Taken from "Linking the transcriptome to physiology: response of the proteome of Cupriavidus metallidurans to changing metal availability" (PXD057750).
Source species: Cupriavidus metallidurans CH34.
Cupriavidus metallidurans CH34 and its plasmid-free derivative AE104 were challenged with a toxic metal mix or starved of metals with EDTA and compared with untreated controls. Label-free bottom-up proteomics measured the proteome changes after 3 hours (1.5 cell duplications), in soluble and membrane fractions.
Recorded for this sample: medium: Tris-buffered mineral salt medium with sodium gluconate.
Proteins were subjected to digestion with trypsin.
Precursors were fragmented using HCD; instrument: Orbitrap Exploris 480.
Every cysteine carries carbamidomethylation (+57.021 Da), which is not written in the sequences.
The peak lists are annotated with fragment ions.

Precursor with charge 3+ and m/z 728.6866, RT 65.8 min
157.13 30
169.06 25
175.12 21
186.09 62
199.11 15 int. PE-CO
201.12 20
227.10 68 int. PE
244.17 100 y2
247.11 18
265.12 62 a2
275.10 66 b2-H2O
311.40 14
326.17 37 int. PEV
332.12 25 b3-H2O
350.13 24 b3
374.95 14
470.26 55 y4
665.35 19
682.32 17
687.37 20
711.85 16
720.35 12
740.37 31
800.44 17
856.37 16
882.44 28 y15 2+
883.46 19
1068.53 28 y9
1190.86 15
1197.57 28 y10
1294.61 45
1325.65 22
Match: EYGAPEVLQETQ[+0.9840]RPDPEPK
P(correct): 85%
Could also be: -
Precursor mass error: -0.1 ppm | Explained intensity: 54% | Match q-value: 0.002 | Taxon: Cupriavidus metallidurans | Order not shown by the fragments: E1-G3, P5-Q9, T11-D15, P16-E17, P18-K19